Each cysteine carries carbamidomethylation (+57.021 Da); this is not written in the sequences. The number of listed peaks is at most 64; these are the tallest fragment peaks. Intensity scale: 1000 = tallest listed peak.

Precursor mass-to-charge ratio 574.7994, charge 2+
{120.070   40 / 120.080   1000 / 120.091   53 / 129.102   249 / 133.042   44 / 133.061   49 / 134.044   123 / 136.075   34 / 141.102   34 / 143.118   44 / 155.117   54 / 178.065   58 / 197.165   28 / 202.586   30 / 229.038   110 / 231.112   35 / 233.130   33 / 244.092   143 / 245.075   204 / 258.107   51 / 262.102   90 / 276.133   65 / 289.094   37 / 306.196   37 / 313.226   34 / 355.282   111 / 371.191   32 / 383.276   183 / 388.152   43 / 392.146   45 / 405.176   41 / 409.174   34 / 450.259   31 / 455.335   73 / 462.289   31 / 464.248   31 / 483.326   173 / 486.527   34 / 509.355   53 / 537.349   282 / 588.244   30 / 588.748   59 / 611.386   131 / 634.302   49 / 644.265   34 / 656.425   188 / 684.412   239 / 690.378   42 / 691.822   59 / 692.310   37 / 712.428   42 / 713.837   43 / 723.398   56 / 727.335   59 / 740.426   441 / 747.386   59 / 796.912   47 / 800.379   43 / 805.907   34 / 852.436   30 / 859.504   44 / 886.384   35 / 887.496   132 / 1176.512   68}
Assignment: KLAGIQEFQD
Estimated probability: 0.99
Not ruled out: none close
Chemical formula: C51H81N13O17 | Theoretical neutral mass: 1147.5873 Da | Bond coverage: 6 of 9 | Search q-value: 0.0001 | Source protein: Synaptojanin-1 (SYNJ1, O43426)
Peak annotations:
120.08: immonium F
134.04: y1+
244.09: y2-H2O+
245.08: y2-NH3+
258.11: QE internal
262.10: y2+
276.13: FQ internal
306.20: b6++
313.23: b3+
371.19: IQE internal
392.15: y3-NH3+
405.18: QEF internal
409.17: y3+
455.34: a5+
483.33: b5+
611.39: b6+
712.43: a7+
723.40: b7-NH3+
740.43: b7+
859.50: a8+
887.50: b8+

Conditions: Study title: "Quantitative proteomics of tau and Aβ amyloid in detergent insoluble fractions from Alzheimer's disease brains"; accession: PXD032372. Sample: Homo sapiens. Recorded for this sample: material: frontal cortex; clinical group: Alzheimer's disease. Enzyme used for proteolysis: Lys-N. The measurements used Orbitrap Eclipse as the mass spectrometer and HCD for fragmentation.